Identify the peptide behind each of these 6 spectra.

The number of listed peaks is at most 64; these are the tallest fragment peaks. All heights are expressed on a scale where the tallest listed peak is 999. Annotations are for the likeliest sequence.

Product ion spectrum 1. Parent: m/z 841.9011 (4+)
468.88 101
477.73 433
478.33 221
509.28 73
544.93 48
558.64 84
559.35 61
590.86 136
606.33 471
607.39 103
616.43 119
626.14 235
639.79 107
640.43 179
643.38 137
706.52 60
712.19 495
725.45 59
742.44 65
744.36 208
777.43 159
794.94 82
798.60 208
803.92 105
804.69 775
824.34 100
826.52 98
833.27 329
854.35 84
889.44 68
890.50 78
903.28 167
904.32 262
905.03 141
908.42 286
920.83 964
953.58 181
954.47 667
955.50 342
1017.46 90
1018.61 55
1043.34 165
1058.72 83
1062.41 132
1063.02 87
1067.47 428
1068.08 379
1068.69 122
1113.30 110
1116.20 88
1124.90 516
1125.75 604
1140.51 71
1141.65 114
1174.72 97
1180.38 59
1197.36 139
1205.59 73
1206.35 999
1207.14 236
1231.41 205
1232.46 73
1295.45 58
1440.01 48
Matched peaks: y(8) 2+ (477.73), b(9) 2+ (509.28), b(5) (606.33), b(5) isotope (607.39), b(11) 2+ (616.43), y(5) (643.38), y(19) 3+ (712.19), b(20) 3+ (742.44), y(6) (744.36), b(22) 3+ (804.69), b(8) (889.44), y(16) 2+ (904.32), b(25) 3+ (908.42), y(25) 3+ (920.83), y(8) (954.47), y(8) isotope (955.50), b(9) (1017.46), b(9) isotope (1018.61), y(19)-H2O 2+ (1058.72), b(19) 2+ (1062.41), y(19) 2+ (1067.47), b(20) 2+ (1113.30), y(20) 2+ (1124.90), y(10) (1140.51), b(21) 2+ (1141.65), y(21) 2+ (1174.72), b(22) 2+ (1206.35), b(11) (1231.41), b(11) isotope (1232.46)
Leading candidate: TNKYVPADQVDPNDPKDPETGEPLTGFYEK
Probability correct: 0.90
Chemical formula: C149H222N36O53 | Error: -0.9 ppm

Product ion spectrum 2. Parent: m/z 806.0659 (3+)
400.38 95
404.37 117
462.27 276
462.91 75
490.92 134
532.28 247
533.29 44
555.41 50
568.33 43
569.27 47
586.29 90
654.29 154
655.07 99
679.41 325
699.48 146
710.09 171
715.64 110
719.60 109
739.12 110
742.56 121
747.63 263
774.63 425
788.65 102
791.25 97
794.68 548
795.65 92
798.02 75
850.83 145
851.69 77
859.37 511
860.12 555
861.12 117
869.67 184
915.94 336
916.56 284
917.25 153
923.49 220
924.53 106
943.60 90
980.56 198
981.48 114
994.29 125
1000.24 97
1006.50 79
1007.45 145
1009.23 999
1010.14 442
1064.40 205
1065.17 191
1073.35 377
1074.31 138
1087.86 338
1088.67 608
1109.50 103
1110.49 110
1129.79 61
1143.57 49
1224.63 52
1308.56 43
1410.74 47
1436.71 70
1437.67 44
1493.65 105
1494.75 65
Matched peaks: b(4) (400.38), y(3) (404.37), y(7) 2+ (462.27), y(8) 2+ (490.92), y(4) (532.28), y(4) isotope (533.29), y(9) 2+ (555.41), b(5)-H2O (568.33), b(5)-NH3 (569.27), b(5) (586.29), b(11) 2+ (654.29), y(5) (679.41), b(6) (699.48), b(13) 2+ (747.63), y(12) 2+ (774.63), y(14) 2+ (859.37), b(15) 2+ or b(8) (869.67), y(15) 2+ (915.94), y(7) (923.49), y(7) isotope (924.53), y(8) (980.56), y(8) isotope (981.48), y(16)-H2O 2+ (1000.24), b(9) (1006.50), b(17) 2+ (1007.45), y(16) 2+ (1009.23), y(17) 2+ (1073.35), y(9) (1109.50), y(18) 2+ (1129.79), y(10) (1224.63), y(11) (1410.74), b(12) (1436.71), b(12) isotope (1437.67), b(13) (1493.65), b(13) isotope (1494.75)
Leading candidate: TGLQWLGLHWDEGPFFQTQR
Probability correct: 0.99
Chemical formula: C113H158N30O30 | Error: -0.1 ppm

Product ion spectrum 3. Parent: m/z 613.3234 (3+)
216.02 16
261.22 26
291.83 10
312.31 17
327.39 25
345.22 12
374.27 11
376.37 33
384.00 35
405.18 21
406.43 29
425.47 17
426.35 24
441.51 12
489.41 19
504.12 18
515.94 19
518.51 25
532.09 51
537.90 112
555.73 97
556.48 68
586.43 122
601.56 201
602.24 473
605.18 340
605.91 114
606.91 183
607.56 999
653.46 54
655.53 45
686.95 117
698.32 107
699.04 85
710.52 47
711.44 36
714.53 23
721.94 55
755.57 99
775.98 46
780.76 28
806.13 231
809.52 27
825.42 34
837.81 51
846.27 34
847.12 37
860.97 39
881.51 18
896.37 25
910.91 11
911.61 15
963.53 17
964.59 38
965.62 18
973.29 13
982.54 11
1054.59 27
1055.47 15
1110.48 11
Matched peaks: y(2) (261.22), y(6) 2+ (327.39), b(4)-NH3 (426.35), y(14) 3+ (537.90), y(10) 2+ (555.73), y(11) 2+ (605.18), parent-H2O 3+ (607.56), y(6) (653.46), b(12)-H2O 2+ (655.53), y(12) 2+ (698.32), y(13) 2+ (755.57), y(14) 2+ (806.13), y(8) (881.51), b(9)-H2O (1054.59), b(9)-H2O isotope (1055.47)
Leading candidate: QVTNWVTQDIAAHLNK
Probability correct: 0.99
Chemical formula: C81H128N24O25 | Error: +0.1 ppm

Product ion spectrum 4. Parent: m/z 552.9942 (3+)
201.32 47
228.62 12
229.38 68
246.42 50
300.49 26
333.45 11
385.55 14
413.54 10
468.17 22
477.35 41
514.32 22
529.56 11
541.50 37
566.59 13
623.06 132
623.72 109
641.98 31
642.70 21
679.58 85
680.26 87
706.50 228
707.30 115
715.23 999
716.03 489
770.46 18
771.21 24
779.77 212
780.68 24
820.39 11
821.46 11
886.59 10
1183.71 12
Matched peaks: a(2) (201.32), y(2) (246.42), b(3) (300.49), b(4) (413.54), y(12) 3+ (477.35), y(10) 2+ (623.06), b(11) 2+ (641.98), y(11) 2+ (679.58), y(12) 2+ (715.23), b(7) or y(13) 2+ (779.77)
Leading candidate: VEAIIRPFKLDEVK
Probability correct: 0.99
Chemical formula: C77H129N19O21 | Error: -0.2 ppm

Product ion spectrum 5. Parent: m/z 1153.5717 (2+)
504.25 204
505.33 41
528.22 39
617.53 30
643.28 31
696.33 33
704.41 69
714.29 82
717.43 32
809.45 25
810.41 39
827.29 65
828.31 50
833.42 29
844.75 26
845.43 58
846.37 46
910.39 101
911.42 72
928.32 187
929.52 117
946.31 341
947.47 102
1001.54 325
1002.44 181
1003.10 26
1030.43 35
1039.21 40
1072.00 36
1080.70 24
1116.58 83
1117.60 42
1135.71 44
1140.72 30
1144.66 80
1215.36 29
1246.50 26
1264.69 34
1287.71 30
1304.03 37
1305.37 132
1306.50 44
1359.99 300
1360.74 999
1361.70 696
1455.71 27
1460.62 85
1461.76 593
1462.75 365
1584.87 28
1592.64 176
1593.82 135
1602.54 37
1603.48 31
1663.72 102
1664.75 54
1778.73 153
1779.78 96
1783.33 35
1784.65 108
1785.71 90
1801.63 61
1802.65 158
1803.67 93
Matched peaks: y(4) (504.25), y(4) isotope (505.33), b(5) (528.22), y(5) (617.53), b(6) (643.28), b(7)-H2O (696.33), y(6) (704.41), b(7) (714.29), b(8)-H2O (827.29), y(7) (833.42), b(8) (845.43), b(9)-H2O (928.32), b(9)-H2O isotope (929.52), b(9) (946.31), b(9) isotope (947.47), y(9) (1001.54), y(9) isotope (1002.44), y(10) (1116.58), y(10) isotope (1117.60), parent-H2O 2+ (1144.66), y(11)-NH3 (1246.50), b(12) (1305.37), b(12) isotope (1306.50), y(12) (1360.74), y(12) isotope (1361.70), b(14)-H2O (1455.71), y(13) (1461.76), y(13) isotope (1462.75), y(14) (1592.64), y(14) isotope (1593.82), b(15) (1602.54), b(15) isotope (1603.48), y(15) (1663.72), y(15) isotope (1664.75), y(16) (1778.73), y(16) isotope (1779.78), b(17)-H2O (1784.65), b(17) (1802.65), b(17) isotope (1803.67)
Leading candidate: TQAQVDAMTPFDPAESLPFIK
Probability correct: 0.99
Chemical formula: C104H160N24O33S | Error: -0.5 ppm

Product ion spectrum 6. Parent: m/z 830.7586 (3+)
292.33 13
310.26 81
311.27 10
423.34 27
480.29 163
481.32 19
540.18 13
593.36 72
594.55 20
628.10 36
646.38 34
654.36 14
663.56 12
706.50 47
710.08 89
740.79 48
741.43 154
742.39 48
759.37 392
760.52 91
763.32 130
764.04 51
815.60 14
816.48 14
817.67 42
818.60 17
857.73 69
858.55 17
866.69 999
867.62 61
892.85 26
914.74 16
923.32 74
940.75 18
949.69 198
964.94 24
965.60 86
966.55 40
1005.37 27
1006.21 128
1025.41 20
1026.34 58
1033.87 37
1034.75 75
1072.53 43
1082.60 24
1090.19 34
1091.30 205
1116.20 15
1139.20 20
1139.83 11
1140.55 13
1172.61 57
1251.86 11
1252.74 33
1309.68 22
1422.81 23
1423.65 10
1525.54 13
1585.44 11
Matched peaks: y(2) (310.26), y(3) (423.34), y(4) (480.29), y(4) isotope (481.32), y(5) (593.36), y(5) isotope (594.55), b(7) (646.38), y(6) (706.50), y(12) 2+ (710.08), b(8)-H2O (741.43), b(8)-H2O isotope (742.39), b(8) (759.37), b(15) 2+ (763.32), y(15) 2+ (866.69), b(17) 2+ (892.85), y(16) 2+ (923.32), b(18) 2+ (949.69), y(8) (965.60), y(8) isotope (966.55), b(19) 2+ (1006.21), b(20) 2+ (1034.75), b(11) (1072.53), b(21) 2+ (1091.30), b(22) 2+ (1172.61)
Leading candidate: LEAGGSMLPDTPENLMQIIGIYK
Probability correct: 0.99
Chemical formula: C110H180N26O35S2 | Error: -0.2 ppm

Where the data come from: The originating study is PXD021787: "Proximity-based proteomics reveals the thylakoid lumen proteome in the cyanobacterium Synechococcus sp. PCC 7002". Species in the dataset: Synechococcus sp. and Picosynechococcus sp. PCC 7002. APEX2 proximity labelling was used to map the thylakoid lumen proteome of the cyanobacterium Synechococcus sp. PCC 7002. Biotinylated proteins from cells expressing lumen-targeted PsbU-APEX2 were compared with those from cells expressing cytoplasmic GFP-APEX2 (two independent samples each) by label-free proteomics. Proteins were proteolysed with trypsin. Instrument for these spectra: Q Exactive HF-X. Low-resolution MS/MS; allow 0.5 m/z on fragment masses.